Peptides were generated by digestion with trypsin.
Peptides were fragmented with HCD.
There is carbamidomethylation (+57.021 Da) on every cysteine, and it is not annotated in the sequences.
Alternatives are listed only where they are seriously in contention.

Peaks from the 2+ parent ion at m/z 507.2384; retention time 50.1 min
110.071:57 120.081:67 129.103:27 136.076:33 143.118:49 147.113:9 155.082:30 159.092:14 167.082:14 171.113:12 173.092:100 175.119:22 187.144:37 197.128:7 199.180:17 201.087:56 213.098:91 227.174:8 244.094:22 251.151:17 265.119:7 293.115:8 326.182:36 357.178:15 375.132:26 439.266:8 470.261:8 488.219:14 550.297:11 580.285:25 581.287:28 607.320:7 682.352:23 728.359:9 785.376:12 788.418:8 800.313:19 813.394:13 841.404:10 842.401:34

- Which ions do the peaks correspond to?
  Imm-H 110.071
a2 173.092
b2 201.087
y2 213.098
y3 326.182
DQI internal 357.178
MDQ internal 375.132
y4 439.266
DQIL internal 470.261
MDQI internal 488.219
y5-NH3 550.297
y6 682.352
y7 813.394

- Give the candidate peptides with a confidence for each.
  AEMDQILHG
Conf.: 0.99

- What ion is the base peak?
  m/z 173.092 is assigned as a2, that is, the first 2 residues (AE), charge 1+, minus CO.

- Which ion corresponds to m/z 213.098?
  That's y2 at m/z 213.098, in other words the last 2 residues (HG), charge 1+.

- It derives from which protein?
  Argininosuccinate lyase (ASL, P04424), residues 58 to 66.

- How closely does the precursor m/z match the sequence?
  Calc. m/z 507.2397, error -2.5 ppm.